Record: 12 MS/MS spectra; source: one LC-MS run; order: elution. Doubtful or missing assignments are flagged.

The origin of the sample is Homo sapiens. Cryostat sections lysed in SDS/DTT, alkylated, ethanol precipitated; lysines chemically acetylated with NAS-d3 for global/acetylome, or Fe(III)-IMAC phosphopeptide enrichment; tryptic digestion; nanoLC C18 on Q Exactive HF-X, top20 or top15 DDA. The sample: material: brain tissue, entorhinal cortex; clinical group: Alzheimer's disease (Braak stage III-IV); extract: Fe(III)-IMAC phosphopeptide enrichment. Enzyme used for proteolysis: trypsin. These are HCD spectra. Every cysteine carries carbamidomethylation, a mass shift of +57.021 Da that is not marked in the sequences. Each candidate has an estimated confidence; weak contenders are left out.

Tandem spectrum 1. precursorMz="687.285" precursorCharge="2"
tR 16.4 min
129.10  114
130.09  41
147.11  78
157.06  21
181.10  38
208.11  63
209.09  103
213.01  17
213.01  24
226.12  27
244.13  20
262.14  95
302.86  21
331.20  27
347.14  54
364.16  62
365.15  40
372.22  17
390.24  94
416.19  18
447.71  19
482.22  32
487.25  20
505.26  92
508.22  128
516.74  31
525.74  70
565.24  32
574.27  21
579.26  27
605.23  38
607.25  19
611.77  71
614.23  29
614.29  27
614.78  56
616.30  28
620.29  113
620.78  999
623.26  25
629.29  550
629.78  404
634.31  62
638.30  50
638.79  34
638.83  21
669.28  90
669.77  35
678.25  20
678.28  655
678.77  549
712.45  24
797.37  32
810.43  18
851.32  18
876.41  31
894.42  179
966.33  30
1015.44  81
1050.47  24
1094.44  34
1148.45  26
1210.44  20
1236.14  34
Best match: QPSS[+79.9663]PYEDKDK [98%]
Formula: C55H85N14O25P | Calculated monoisotopic mass: 1372.5548 Da | Matched intensity: 46% | Measured neutral mass: 1372.555 Da | Stretches of unproven order: S3-S4
Assignments: 147.11 = y1; 262.14 = y2; 390.24 = y3; 505.26 = y4; 634.31 = y5; 797.37 = y6; 894.42 = y7; 447.71 = y7(2+); 1148.45 = y9; 623.26 = y10(2+); 226.12 = b2; 614.23 = b10(2+); 129.10 = y1-H2O; 130.09 = y1-NH3; 244.13 = y2-H2O; 372.22 = y3-H2O; 487.25 = y4-H2O; 616.30 = y5-H2O; 876.41 = y7-H2O; 482.22 = y8-H3PO4(2+); 1050.47 = y9-H3PO4; 525.74 = y9-H3PO4(2+); 574.27 = y10-H3PO4(2+); 208.11 = b2-H2O; 209.09 = b2-NH3; 966.33 = b8-H2O; 1210.44 = b10-NH3; 565.24 = b10-H3PO4(2+); 605.23 = b10-H2O(2+); 638.30 = precursor-H3PO4(2+); 678.28 = precursor-H2O(2+); 678.77 = precursor-NH3(2+)

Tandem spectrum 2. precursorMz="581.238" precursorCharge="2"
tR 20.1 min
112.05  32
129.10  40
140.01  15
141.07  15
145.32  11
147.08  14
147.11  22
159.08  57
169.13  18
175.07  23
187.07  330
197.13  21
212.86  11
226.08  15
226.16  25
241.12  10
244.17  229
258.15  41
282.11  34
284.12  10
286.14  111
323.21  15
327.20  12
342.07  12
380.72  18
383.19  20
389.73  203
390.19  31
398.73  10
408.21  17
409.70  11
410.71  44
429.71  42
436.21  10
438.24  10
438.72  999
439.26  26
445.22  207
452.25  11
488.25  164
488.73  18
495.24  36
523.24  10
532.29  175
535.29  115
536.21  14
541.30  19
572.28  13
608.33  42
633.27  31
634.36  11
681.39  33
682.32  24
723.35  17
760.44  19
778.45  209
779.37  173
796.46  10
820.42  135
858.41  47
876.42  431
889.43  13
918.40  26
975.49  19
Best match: SSS[+79.9663]PDLSSSSK [90%]
Formula: C42H73N12O24P | Calculated monoisotopic mass: 1160.4598 Da | Matched intensity: 11% | Measured neutral mass: 1160.461 Da | Stretches of unproven order: none
Assignments: 147.11 = y1; 408.21 = y4; 495.24 = y5; 608.33 = y6; 723.35 = y7; 410.71 = y8(2+); 175.07 = b2; 342.07 = b3; 129.10 = y1-H2O; 889.43 = y9-H3PO4; 445.22 = y9-H3PO4(2+); 488.73 = y10-H3PO4(2+); 147.08 = a2

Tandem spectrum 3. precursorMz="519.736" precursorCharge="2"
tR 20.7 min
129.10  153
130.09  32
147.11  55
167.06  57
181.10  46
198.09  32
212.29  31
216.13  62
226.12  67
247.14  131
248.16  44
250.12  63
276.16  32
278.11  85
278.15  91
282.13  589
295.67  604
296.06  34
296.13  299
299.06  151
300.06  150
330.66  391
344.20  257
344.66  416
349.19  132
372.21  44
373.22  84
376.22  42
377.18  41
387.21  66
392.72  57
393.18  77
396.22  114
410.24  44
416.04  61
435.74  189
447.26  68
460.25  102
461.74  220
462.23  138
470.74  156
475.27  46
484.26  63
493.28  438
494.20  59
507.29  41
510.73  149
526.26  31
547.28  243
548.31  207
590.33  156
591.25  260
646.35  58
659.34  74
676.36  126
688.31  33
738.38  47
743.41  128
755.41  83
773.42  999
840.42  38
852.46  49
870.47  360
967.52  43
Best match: QS[+79.9663]PVSSPTR [90%]
Formula: C39H68N13O18P | Calculated monoisotopic mass: 1037.4543 Da | Matched intensity: 9% | Measured neutral mass: 1037.457 Da | Stretches of unproven order: Q1-S2, P7-R9
Assignments: 373.22 = y3; 460.25 = y4; 547.28 = y5; 646.35 = y6; 743.41 = y7; 372.21 = y7(2+); 296.06 = b2; 198.09 = b2-H3PO4; 510.73 = precursor-H2O(2+)

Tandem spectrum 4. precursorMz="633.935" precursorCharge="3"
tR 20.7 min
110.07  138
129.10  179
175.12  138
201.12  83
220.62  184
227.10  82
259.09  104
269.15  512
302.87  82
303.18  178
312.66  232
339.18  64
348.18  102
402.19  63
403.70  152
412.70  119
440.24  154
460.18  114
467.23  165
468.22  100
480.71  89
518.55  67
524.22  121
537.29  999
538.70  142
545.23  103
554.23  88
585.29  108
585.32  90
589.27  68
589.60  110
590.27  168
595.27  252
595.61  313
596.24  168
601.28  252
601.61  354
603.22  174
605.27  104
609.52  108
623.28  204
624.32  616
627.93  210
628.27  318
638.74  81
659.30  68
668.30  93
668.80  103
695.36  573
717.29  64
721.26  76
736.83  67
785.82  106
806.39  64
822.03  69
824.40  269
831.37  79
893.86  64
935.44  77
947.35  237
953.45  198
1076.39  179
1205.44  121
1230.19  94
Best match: LSEHSS[+79.9663]PEEEASPHQR [70%] / LSEHS[+79.9663]SPEEEASPHQR [30%]
Measured neutral mass: 1898.783 Da
Assignments for the leading candidate: 175.12 = y1; 303.18 = y2; 440.24 = y3; 220.62 = y3(2+); 537.29 = y4; 269.15 = y4(2+); 624.32 = y5; 312.66 = y5(2+); 695.36 = y6; 348.18 = y6(2+); 824.40 = y7; 412.70 = y7(2+); 953.45 = y8; 590.27 = y10(2+); 717.29 = y12(2+); 785.82 = y13(2+); 524.22 = y13(3+); 893.86 = y15(2+); 596.24 = y15(3+); 201.12 = b2; 467.23 = b4; 721.26 = b6; 947.35 = b8; 1076.39 = b9; 538.70 = b9(2+); 1205.44 = b10; 603.22 = b10(2+); 638.74 = b11(2+); 339.18 = y6-H2O(2+); 806.39 = y7-H2O; 403.70 = y7-H2O(2+); 935.44 = y8-H2O; 468.22 = y8-H2O(2+); 668.30 = y12-H3PO4(2+); 736.83 = y13-H3PO4(2+); 623.28 = b6-H3PO4; 554.23 = b10-H3PO4(2+); 601.28 = precursor-H3PO4(3+); 627.93 = precursor-H2O(3+); 227.10 = int(PE); 259.09 = int(EE); 110.07 = immonium H; 601.61 = precursor-H3PO4(3+) isotope; 628.27 = precursor-H2O(3+) isotope; 668.80 = y12-H3PO4(2+) isotope

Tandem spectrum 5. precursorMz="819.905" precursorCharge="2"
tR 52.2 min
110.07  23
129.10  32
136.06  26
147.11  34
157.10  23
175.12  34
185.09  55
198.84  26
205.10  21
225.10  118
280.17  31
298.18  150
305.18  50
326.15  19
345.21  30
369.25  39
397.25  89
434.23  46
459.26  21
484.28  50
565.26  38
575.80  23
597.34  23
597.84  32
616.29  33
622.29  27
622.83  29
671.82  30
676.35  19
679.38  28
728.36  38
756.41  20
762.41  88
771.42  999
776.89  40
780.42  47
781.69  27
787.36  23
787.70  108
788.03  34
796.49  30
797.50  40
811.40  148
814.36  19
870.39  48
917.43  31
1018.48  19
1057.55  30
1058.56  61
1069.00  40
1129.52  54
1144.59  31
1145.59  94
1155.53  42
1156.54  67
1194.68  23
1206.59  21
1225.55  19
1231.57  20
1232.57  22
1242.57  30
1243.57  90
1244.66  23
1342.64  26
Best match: SPLVSPSKS[+79.9663]LEEGTK [70%] / SPLVSPS[+79.9663]KSLEEGTK [25%]
Measured neutral mass: 1637.795 Da
Assignments for the leading candidate: 147.11 = y1; 305.18 = y3; 434.23 = y4; 676.35 = y6; 1155.53 = y10; 1242.57 = y11; 185.09 = b2; 298.18 = b3; 397.25 = b4; 484.28 = b5; 129.10 = y1-H2O; 1057.55 = y10-H3PO4; 1144.59 = y11-H3PO4; 280.17 = b3-H2O; 157.10 = a2; 369.25 = a4

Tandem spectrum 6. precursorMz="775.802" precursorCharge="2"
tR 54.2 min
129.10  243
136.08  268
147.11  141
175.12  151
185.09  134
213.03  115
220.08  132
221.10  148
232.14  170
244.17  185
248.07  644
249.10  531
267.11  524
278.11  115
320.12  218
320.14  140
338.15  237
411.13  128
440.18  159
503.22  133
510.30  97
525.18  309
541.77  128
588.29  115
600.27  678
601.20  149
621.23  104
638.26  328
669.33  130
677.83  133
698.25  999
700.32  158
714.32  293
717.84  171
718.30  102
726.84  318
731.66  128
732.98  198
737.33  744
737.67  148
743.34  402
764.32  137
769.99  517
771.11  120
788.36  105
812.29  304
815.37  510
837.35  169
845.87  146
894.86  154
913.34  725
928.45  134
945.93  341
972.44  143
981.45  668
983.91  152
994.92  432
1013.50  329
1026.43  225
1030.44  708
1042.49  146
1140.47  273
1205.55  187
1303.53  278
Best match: SCYNLTNPSDS[+79.9663]GR [75%] / SCYNLTNPS[+79.9663]DSGR [20%]
Measured neutral mass: 1549.589 Da
Assignments for the leading candidate: 175.12 = y1; 232.14 = y2; 601.20 = y5; 698.25 = y6; 812.29 = y7; 913.34 = y8; 1026.43 = y9; 1140.47 = y10; 1303.53 = y11; 248.07 = b2; 411.13 = b3; 525.18 = b4; 638.26 = b5; 503.22 = y5-H3PO4; 600.27 = y6-H3PO4; 714.32 = y7-H3PO4; 815.37 = y8-H3PO4; 928.45 = y9-H3PO4; 1042.49 = y10-H3PO4; 1205.55 = y11-H3PO4; 621.23 = b5-NH3; 220.08 = a2; 185.09 = int(PS); 278.11 = int(YN); 136.08 = immonium Y

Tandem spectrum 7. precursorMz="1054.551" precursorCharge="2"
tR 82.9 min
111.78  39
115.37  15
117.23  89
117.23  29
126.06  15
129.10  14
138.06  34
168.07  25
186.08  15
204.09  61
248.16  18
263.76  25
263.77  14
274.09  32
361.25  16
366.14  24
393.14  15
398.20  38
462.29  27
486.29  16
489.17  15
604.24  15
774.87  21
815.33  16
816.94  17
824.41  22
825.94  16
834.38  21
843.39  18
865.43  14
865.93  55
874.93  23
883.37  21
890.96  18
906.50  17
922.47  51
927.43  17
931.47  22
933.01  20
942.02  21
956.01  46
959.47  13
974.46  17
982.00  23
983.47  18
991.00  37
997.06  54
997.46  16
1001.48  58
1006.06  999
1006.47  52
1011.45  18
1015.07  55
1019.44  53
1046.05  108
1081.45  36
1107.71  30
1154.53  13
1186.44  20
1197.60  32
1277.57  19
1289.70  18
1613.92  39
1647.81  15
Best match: KAES[+79.9663]PVKEEAVAEVVTITK [60%] / something else [40%]
Measured neutral mass: 2107.087 Da
Assignments: 248.16 = y2; 361.25 = y3; 462.29 = y4; 129.10 = y1-H2O; 982.00 = y18-NH3(2+); 398.20 = b4-H3PO4; 865.43 = b16-H2O(2+); 865.93 = b16-NH3(2+); 922.47 = b17-NH3(2+); 1046.05 = precursor-NH3(2+)

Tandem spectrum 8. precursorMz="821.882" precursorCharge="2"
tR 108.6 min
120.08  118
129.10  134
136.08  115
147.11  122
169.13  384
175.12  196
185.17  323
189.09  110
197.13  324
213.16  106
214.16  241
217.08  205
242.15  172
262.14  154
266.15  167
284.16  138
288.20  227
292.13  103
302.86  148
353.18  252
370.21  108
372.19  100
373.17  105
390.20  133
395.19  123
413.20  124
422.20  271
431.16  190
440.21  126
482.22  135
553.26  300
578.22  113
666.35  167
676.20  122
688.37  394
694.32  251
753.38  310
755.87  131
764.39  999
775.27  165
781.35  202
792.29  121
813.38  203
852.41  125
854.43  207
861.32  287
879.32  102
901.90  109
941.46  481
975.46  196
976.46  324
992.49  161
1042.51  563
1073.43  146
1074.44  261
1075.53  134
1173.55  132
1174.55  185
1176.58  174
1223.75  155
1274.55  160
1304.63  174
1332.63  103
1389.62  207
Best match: QLQSLTCDLES[+79.9663]LR [65%] / QLQSLT[+79.9663]CDLESLR [25%]
Measured neutral mass: 1641.749 Da
Assignments for the leading candidate: 175.12 = y1; 288.20 = y2; 1073.43 = y8; 242.15 = b2; 370.21 = b3; 975.46 = y8-H3PO4; 353.18 = b3-NH3; 440.21 = b4-NH3; 214.16 = a2

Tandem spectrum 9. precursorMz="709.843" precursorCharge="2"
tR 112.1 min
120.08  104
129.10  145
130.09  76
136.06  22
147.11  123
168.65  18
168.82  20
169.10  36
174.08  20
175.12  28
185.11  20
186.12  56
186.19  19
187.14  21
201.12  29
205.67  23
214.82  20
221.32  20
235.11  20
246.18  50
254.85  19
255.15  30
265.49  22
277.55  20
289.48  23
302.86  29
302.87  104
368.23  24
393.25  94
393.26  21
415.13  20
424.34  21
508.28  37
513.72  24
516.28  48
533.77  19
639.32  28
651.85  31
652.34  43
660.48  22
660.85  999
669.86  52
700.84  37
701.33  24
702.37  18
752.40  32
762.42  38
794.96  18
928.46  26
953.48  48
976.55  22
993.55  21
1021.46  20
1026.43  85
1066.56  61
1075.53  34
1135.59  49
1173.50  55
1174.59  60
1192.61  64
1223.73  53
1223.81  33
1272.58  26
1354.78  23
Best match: KGS[+79.9663]LSNLMDFVK [99%]
Formula: C59H100N15O21PS | Calculated monoisotopic mass: 1417.6677 Da | Matched intensity: 71% | Measured neutral mass: 1417.671 Da | Stretches of unproven order: K1-G2, S5-N6
Assignments: 147.11 = y1; 246.18 = y2; 393.25 = y3; 508.28 = y4; 639.32 = y5; 752.40 = y6; 953.48 = y8; 1066.56 = y9; 186.12 = b2; 1026.43 = b9; 513.72 = b9(2+); 1173.50 = b10; 1272.58 = b11; 129.10 = y1-H2O; 130.09 = y1-NH3; 1135.59 = y10-H3PO4; 1192.61 = y11-H3PO4; 169.10 = b2-NH3; 255.15 = b3-H3PO4; 368.23 = b4-H3PO4; 928.46 = b9-H3PO4; 1075.53 = b10-H3PO4; 1174.59 = b11-H3PO4; 660.85 = precursor-H3PO4(2+); 700.84 = precursor-H2O(2+); 701.33 = precursor-NH3(2+); 201.12 = int(LS); 120.08 = immonium F

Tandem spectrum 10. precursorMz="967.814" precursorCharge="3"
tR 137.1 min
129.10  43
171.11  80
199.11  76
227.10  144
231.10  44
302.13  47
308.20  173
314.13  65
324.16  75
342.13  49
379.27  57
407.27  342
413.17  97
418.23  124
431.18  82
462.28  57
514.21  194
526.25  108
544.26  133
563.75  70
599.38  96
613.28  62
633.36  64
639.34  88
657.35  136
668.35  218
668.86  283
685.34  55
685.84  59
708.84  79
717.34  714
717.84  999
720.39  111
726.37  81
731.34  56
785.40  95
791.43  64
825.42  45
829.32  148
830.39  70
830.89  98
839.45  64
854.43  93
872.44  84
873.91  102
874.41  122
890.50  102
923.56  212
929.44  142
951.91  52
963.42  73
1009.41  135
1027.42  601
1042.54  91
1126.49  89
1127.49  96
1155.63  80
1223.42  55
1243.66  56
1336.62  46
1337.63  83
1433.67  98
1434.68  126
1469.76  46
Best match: ETEALLQSIGISPEPPLVPTPM[+15.9949]S[+79.9663]PSSK [98%]
Formula: C124H206N29O46PS | Calculated monoisotopic mass: 2900.4130 Da | Matched intensity: 84% | Measured neutral mass: 2900.420 Da | Stretches of unproven order: E1-T2, E3-A4, I9-G10, P13-E14, P16-L17, P19-T20, P21-S23, P24-K27
Assignments: 418.23 = y4; 829.32 = y7; 1027.42 = y9; 514.21 = y9(2+); 1126.49 = y10; 563.75 = y10(2+); 1336.62 = y12; 1433.67 = y13; 717.34 = y13(2+); 830.39 = y15(2+); 873.91 = y16(2+); 231.10 = b2; 431.18 = b4; 544.26 = b5; 657.35 = b6; 785.40 = b7; 872.44 = b8; 1042.54 = b10; 1155.63 = b11; 129.10 = y1-H2O; 731.34 = y7-H3PO4; 929.44 = y9-H3PO4; 963.42 = y9-CH4SO; 1009.41 = y9-H2O; 668.35 = y13-H3PO4(2+); 685.34 = y13-CH4SO(2+); 342.13 = b3-H2O; 413.17 = b4-H2O; 526.25 = b5-H2O; 639.34 = b6-H2O; 854.43 = b8-H2O; 171.11 = int(IG); 199.11 = int(PT); 227.10 = int(PE); 302.13 = int(TEA); 308.20 = int(PPL); 314.13 = int(SPE); 324.16 = int(PEP); 407.27 = int(PPLV); 633.36 = int(PEPPLV); 668.86 = y13-H3PO4(2+) isotope; 685.84 = y13-CH4SO(2+) isotope; 717.84 = y13(2+) isotope; 830.89 = y15(2+) isotope; 874.41 = y16(2+) isotope; 1127.49 = y10 isotope; 1434.68 = y13 isotope

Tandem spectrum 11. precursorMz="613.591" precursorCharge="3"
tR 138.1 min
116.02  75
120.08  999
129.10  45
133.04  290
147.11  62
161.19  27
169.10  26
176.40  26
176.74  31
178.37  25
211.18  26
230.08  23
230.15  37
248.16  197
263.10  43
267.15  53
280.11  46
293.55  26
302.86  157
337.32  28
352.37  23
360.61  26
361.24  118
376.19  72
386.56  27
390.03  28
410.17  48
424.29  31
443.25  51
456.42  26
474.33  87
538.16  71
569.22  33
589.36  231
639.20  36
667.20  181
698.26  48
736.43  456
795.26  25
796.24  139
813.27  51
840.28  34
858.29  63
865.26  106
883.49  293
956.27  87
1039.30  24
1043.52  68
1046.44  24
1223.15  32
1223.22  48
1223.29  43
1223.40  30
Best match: APS[+79.9663]SDEECFFDLLTK [60%] / APSS[+79.9663]DEECFFDLLTK [35%]
Measured neutral mass: 1837.751 Da
Assignments for the leading candidate: 147.11 = y1; 248.16 = y2; 361.24 = y3; 474.33 = y4; 589.36 = y5; 736.43 = y6; 883.49 = y7; 1043.52 = y8; 169.10 = b2; 538.16 = b5; 667.20 = b6; 796.24 = b7; 956.27 = b8; 129.10 = y1-H2O; 230.15 = y2-H2O; 569.22 = b6-H3PO4; 698.26 = b7-H3PO4; 858.29 = b8-H3PO4; 639.20 = a6; 263.10 = int(FD); 376.19 = int(FDL); 410.17 = int(FFD); 443.25 = int(DLLT); 120.08 = immonium F; 133.04 = immonium C(cam)

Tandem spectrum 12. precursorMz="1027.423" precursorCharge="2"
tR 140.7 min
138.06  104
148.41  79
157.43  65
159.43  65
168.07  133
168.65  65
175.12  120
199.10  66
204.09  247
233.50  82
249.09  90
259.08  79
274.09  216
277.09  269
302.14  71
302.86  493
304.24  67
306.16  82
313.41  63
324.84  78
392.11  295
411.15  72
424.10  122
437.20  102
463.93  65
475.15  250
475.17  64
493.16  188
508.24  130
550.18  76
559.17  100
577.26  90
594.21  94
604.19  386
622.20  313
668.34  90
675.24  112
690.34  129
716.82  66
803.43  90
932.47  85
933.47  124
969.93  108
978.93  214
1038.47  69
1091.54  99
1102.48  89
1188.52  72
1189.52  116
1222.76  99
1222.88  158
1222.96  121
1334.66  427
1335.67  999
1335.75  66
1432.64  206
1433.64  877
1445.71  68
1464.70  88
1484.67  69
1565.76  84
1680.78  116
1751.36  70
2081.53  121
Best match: M[+15.9949]EDTEPFSAELLS[+79.9663]AMMR [99%]
Formula: C82H133N20O33PS3 | Calculated monoisotopic mass: 2052.8244 Da | Matched intensity: 38% | Measured neutral mass: 2052.831 Da | Stretches of unproven order: M1-E2, P6-F7, S8-L12
Assignments: 175.12 = y1; 306.16 = y2; 437.20 = y3; 508.24 = y4; 675.24 = y5; 1188.52 = y10; 1432.64 = y12; 716.82 = y12(2+); 277.09 = b2; 392.11 = b3; 493.16 = b4; 622.20 = b5; 577.26 = y5-H3PO4; 690.34 = y6-H3PO4; 803.43 = y7-H3PO4; 932.47 = y8-H3PO4; 1334.66 = y12-H3PO4; 259.08 = b2-H2O; 475.15 = b4-H2O; 604.19 = b5-H2O; 249.09 = a2; 594.21 = a5; 475.17 = int(EDTE)